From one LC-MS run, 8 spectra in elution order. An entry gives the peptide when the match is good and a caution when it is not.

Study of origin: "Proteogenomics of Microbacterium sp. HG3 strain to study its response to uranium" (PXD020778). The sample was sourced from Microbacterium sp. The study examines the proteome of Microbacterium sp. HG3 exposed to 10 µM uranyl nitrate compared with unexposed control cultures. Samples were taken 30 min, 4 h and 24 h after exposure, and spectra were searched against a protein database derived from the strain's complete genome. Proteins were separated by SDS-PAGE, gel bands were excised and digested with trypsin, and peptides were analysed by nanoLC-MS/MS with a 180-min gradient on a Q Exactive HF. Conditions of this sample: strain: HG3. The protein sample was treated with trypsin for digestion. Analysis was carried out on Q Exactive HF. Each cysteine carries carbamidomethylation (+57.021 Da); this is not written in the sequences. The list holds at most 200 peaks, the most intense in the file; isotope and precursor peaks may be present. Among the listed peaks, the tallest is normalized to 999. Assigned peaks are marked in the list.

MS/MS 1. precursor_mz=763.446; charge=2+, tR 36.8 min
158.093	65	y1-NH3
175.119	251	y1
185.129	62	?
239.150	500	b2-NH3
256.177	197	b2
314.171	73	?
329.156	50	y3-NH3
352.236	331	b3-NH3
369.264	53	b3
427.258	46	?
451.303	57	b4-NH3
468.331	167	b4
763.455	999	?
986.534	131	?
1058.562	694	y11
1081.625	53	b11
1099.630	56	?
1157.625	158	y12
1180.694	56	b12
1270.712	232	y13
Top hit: VRIVPGSGTITVNGR - moderate, 65% or VRLVPGSGTITVNGR - very weak, 25%
Leucine and isoleucine cannot be told apart here.
Observed mass: 1524.877 Da

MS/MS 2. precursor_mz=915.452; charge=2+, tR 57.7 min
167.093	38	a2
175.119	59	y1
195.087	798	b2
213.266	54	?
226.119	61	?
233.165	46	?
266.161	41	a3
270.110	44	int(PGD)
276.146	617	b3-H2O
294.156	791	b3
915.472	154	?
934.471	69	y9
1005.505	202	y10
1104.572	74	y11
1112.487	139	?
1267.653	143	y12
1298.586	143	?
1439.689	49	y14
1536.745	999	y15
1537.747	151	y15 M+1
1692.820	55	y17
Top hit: HGVPGDYVAGANIAGFER - very strong, 99%
Observed mass: 1828.889 Da

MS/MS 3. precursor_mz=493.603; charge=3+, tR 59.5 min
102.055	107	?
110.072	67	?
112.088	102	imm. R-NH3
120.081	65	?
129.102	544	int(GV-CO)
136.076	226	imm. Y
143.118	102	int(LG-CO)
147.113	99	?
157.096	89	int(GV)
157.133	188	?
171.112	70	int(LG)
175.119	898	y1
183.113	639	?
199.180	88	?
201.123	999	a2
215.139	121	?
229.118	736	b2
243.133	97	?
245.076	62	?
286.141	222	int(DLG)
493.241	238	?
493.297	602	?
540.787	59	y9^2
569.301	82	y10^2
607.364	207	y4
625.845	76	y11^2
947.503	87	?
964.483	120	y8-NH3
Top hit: LDLGVGTTDYLRR - strong, 90%
Observed mass: 1477.787 Da

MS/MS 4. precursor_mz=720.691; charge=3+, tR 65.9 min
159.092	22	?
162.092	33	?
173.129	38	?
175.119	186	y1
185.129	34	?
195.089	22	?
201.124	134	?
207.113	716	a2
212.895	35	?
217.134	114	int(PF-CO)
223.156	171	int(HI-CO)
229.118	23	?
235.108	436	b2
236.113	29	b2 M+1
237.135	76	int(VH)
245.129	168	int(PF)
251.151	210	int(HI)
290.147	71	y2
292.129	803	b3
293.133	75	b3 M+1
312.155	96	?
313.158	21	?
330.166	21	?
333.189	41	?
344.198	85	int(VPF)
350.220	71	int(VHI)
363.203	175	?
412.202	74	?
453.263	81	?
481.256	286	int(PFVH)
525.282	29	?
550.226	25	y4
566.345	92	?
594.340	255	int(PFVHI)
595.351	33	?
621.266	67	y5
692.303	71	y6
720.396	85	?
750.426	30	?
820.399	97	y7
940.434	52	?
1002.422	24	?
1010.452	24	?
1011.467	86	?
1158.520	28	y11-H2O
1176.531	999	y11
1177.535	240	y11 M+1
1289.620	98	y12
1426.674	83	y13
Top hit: SFGVPFVHIPSGDKAAMEDR - very strong, 99%
Observed mass: 2159.051 Da

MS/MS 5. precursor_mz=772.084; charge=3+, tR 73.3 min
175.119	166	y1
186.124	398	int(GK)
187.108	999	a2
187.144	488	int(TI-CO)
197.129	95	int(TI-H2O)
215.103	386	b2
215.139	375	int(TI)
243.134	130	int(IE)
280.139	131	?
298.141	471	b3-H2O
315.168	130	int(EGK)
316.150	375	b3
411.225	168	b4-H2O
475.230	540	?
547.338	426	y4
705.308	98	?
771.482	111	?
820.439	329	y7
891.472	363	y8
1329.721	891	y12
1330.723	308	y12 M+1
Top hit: DVTIEIEGKPDLLASADKPFR - strong, 90%
Observed mass: 2313.230 Da

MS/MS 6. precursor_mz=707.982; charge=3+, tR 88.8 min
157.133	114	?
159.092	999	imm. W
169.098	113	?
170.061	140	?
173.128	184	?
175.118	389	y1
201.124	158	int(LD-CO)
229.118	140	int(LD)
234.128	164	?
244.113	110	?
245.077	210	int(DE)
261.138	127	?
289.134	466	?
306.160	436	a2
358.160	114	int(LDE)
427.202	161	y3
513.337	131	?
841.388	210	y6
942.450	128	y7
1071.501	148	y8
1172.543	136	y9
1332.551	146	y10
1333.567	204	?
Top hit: WFLDEVCTETWEVHDR - strong, 90%
Observed mass: 2120.924 Da

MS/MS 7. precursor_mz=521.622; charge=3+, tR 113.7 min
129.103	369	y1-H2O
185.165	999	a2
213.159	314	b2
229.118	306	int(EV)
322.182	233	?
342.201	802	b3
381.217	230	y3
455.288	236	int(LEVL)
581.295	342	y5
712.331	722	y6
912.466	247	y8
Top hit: VLEVLPSIMAEFSK - strong, 90%
Observed mass: 1561.844 Da

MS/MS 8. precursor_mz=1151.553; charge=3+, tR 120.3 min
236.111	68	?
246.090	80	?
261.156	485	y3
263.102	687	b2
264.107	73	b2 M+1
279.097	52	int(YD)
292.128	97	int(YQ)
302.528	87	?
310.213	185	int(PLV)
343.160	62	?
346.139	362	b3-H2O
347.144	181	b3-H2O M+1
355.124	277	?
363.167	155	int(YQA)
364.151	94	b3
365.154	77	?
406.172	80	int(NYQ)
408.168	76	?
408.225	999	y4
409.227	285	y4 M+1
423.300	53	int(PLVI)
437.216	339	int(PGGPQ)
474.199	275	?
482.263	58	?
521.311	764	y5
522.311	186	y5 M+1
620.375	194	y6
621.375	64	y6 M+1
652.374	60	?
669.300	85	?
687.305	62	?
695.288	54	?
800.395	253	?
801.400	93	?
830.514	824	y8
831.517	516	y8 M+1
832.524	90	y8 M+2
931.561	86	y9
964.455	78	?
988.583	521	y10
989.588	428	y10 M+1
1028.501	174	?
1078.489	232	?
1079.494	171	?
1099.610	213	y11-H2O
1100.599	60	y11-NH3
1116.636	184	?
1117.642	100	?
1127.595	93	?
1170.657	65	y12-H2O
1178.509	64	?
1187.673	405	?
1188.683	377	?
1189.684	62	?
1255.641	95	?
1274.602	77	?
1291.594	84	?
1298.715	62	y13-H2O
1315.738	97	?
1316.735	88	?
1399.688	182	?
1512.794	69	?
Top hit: DFTLPGGPQSYIYDASM(ox)NYQAEGTPLVIFGGK - strong, 90%
Observed mass: 3451.637 Da